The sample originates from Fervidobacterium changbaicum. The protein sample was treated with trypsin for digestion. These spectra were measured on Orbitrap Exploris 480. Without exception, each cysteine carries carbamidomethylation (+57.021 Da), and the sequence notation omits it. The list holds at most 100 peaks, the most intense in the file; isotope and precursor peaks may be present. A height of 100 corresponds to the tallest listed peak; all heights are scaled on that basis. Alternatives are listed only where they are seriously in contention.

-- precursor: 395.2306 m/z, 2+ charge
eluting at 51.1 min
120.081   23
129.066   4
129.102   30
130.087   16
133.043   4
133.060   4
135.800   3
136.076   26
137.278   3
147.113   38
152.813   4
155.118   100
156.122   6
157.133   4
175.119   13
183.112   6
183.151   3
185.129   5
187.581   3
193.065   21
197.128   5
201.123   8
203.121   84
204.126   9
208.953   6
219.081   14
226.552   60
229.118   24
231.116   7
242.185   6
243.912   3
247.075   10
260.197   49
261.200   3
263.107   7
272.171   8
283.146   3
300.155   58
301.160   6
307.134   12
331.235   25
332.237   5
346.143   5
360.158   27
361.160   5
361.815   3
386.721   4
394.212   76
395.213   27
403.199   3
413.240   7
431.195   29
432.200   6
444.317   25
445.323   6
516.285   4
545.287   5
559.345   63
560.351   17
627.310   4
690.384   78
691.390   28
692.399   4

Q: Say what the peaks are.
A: 129.102 = y1-H2O, 130.087 = y1-NH3, 147.113 = y1, 157.133 = int. LA-CO, 185.129 = int. LA, 201.123 = int. DL-CO, 203.121 = a2, 204.126 = a2 M+1, 219.081 = int. MD-CO, 229.118 = int. DL, 231.116 = b2, 242.185 = y2-H2O, 247.075 = int. MD, 260.197 = y2, 261.200 = y2 M+1, 300.155 = int. DLA, 301.160 = int. DLA M+1, 331.235 = y3, 332.237 = y3 M+1, 346.143 = b3, 360.158 = int. MDL, 361.160 = int. MDL M+1, 386.721 = prec-NH3^2, 413.240 = int. DLAL, 431.195 = int. MDLA, 432.200 = int. MDLA M+1, 444.317 = y4, 445.323 = y4 M+1, 559.345 = y5, 560.351 = y5 M+1, 690.384 = y6, 691.390 = y6 M+1, 692.399 = y6 M+2

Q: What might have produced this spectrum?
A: VMDLALK
Estimated confidence: 0.99
Other contenders: none

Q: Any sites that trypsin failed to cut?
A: Missed cleavages: none.

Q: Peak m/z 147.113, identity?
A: Peak at m/z 147.113, assigned y1: the last residue (K), charge 1+.